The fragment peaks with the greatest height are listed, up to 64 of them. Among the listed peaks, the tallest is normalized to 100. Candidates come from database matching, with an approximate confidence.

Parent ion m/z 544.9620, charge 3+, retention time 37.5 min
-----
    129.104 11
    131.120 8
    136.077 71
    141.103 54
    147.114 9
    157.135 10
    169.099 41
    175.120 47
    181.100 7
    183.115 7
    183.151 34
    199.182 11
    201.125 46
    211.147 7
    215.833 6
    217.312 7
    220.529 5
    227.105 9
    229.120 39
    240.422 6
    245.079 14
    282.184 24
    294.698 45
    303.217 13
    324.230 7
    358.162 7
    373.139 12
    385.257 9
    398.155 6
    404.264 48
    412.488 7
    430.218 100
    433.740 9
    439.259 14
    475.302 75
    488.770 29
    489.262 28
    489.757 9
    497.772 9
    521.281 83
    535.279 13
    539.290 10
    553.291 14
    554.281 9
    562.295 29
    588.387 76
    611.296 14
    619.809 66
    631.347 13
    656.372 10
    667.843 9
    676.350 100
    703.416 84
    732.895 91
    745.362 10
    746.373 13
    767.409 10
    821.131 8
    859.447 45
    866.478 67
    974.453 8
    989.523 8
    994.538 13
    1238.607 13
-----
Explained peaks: 136.08 immonium Y, 141.10 a2, 169.10 b2, 175.12 y1, 183.15 internal-PL-CO, 201.13 internal-LD-CO, 211.15 internal-PL, 229.12 internal-LD, 245.08 internal-DE, 282.18 b3, 294.70 y5 2+, 303.22 y2, 324.23 internal-PLL, 358.16 internal-LDE, 373.14 internal-DEQ, 404.26 y3, 433.74 y7 2+, 439.26 internal-PLLD, 475.30 y4, 488.77 y8-H2O 2+, 489.26 y8-NH3 2+, 497.77 y8 2+, 521.28 y13 3+, 539.29 p-NH3 3+, 553.29 y9-H2O 2+, 562.30 y9 2+, 588.39 y5, 611.30 y10-NH3 2+, 619.81 y10 2+, 667.84 y11-NH3 2+, 676.35 y11 2+, 703.42 y6, 732.90 y12 2+, 866.48 y7, 994.54 y8, 1238.61 y10
Candidates:
1. APLLDEQYDLATKR	firm
Modifications: none
Monoisotopic mass: 1631.8519 Da
Backbone bonds with an ion: 13 of 13
Species: Homo sapiens
Observed mass: 1631.864 Da
Stretches of unproven order: none

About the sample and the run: Organism of origin: Homo sapiens. Fragmentation | HCD.